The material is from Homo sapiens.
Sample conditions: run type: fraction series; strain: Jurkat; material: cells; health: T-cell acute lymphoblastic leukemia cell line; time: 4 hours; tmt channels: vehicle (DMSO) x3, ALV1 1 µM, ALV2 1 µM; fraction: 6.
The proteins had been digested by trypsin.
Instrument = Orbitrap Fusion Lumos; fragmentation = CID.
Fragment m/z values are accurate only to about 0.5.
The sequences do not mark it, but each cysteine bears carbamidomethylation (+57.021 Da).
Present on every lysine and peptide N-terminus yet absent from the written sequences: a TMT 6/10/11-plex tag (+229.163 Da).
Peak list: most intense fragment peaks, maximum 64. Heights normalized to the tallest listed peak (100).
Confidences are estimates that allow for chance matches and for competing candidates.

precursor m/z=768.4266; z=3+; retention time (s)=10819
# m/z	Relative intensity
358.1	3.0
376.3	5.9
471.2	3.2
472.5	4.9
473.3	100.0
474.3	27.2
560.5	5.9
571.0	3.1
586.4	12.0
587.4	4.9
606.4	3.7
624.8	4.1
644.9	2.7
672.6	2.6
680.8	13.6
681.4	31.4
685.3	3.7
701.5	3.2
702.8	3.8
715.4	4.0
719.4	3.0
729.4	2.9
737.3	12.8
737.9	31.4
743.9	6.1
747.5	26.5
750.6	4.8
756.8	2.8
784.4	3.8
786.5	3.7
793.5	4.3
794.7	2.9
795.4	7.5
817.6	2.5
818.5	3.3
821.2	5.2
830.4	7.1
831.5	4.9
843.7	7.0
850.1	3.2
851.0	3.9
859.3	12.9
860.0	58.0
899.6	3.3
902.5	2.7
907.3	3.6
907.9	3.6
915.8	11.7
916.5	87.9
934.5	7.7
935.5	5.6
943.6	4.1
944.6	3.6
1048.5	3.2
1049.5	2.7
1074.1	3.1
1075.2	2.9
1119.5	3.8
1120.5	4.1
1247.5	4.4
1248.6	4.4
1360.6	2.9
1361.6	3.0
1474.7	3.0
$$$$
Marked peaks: y1 at 376.3; y2 at 473.3; y2 isotope at 474.3; y3 at 586.4; y3 isotope at 587.4; b10^2 at 680.8; y10^2 at 685.3; y4 at 715.4; b11^2 at 737.3; y5 at 830.4; y5 isotope at 831.5; b13^2 at 859.3; b14^2 at 915.8; b6 at 934.5; b6 isotope at 935.5; y6 at 943.6; b7 at 1048.5; b7 isotope at 1049.5; b8 at 1119.5; b9 at 1247.5; b10 at 1360.6; b10 isotope at 1361.6
Best candidate: NNYEALNAQLLDELPK - 99%
Molecular formula: C97[13C]8H169N23[15N]2O32 | Calculated mass: 2302.2575 Da | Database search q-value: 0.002 | Precursor neutral mass: 2302.258 Da | Order not shown by the fragments: N1-L6